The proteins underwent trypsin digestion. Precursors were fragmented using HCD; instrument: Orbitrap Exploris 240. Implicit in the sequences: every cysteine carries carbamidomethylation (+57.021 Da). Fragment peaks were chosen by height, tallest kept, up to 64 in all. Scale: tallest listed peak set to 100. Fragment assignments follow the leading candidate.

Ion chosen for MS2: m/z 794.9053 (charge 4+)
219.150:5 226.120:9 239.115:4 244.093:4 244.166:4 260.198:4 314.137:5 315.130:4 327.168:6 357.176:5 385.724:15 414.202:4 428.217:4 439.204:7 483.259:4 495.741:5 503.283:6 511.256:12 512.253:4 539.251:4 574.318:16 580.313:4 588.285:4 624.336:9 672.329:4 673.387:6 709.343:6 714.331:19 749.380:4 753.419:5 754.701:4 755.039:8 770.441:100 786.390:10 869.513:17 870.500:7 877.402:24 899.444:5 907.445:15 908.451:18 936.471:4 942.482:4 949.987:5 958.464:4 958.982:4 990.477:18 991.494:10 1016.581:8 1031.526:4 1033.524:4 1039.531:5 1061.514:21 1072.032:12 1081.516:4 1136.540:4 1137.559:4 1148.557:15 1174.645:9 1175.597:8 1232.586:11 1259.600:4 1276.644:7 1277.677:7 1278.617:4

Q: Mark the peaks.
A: y2 +LK at 260.198, y4 +NE at 503.283, y5 +A at 574.318, y6 +V at 673.387, y7 +P at 770.441, y7++ at 385.724, y8 +V at 869.513, y9 +F at 1016.581, y11 +GT at 1174.645, b6 at 714.331, b7 +Y at 877.402, b7++ at 439.204, b8 +L at 990.477, b8++ at 495.741, b9 +A at 1061.514, b10 +S at 1148.557, b11 +K at 1276.644, b17++ at 958.464, y7-NH3 at 753.419, y18-NH3++ at 942.482, b11-NH3 at 1259.600, b14-H2O++ at 786.390, b16-NH3++ at 899.444, b20-H2O++ at 1072.032, a9 at 1033.524, PQ internal at 226.120, NE internal at 244.093, PDT internal at 314.137, ANE internal at 315.130, TPQ internal at 327.168, NEL internal at 357.176, SKPD internal at 428.217, PVANEL internal at 624.336

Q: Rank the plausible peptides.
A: {"RAWEGNYLASKPDTPQTSGTFVPVANELK": 0.99}

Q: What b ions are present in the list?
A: b6, b7, b8, b9, b10, b11 and b17.